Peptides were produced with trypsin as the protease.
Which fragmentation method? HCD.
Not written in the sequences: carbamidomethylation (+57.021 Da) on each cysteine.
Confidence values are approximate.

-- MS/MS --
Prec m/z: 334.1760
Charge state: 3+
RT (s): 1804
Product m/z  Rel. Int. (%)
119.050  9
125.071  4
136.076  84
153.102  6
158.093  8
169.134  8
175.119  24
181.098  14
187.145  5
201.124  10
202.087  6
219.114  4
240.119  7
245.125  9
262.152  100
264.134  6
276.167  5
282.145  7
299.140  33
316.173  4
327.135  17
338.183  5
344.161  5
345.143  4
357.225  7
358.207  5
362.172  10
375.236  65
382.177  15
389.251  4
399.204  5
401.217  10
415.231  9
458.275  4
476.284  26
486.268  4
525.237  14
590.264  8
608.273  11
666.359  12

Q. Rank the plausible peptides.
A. YYTPTISR 99%

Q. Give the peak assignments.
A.
m/z 262.152: y2
m/z 136.076: Y immonium
m/z 375.236: y3
m/z 299.140: a2
m/z 476.284: y4
m/z 175.119: y1
m/z 327.135: b2
m/z 525.237: b4
m/z 608.273: b5-H2O
m/z 362.172: int YTP
m/z 201.124: int IS
m/z 245.125: y2-NH3
m/z 158.093: y1-NH3
m/z 357.225: y3-H2O
m/z 358.207: y3-NH3
m/z 344.161: int YTP-H2O
m/z 458.275: y4-H2O

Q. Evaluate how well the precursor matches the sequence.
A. +3.6 ppm, based on a calculated m/z of 334.1748.

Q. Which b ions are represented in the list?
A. b2 and b4.

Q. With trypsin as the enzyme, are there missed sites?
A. None.

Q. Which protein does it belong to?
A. Proteasome subunit beta type-2 (PSMB2, P49721), residues 146 to 153.